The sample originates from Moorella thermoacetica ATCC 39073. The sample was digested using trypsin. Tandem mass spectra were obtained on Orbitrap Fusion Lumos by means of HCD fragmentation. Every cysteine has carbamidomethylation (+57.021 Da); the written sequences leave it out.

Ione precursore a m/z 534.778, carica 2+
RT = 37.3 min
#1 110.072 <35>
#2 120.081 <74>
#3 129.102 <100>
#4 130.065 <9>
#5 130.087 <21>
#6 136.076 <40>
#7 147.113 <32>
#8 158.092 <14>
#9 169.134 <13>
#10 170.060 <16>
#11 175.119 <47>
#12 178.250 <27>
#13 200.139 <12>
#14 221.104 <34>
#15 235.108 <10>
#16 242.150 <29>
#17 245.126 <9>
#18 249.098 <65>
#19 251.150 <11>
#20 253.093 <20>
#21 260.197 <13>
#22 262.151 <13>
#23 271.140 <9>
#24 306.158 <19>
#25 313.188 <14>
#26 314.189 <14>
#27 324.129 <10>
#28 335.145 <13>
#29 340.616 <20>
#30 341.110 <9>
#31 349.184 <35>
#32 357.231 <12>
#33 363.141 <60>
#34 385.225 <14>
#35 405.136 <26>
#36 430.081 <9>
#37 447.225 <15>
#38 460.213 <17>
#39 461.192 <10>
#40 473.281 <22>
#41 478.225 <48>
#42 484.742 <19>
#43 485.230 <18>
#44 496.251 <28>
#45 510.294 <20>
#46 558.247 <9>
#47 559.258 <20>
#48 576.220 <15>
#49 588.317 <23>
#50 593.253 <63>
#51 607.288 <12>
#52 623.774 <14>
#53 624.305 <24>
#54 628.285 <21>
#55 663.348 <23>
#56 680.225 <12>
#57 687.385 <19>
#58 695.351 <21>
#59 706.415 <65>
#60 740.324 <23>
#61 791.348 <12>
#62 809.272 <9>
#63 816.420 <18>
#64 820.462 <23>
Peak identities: 147.113 y1+ +K, 260.197 y2+ +I, 510.294 y4+ +SY, 706.415 y6+ +PV, 820.462 y7+ +N, 249.098 b2+ +(-17.03)-QH, 363.141 b3+ +N, 559.258 b5+ +PV, 129.102 y1-H2O+, 130.087 y1-NH3+, 628.285 b6-H2O+, 791.348 b7-H2O+, 221.104 a2+, 335.145 a3+, 447.225 PVSY internal, 110.072 imm H, 136.076 imm Y
What it could be:
- (-17.03)-QHNPVSYIK 50%
- (-17.03)-QHNPVSYLK 50%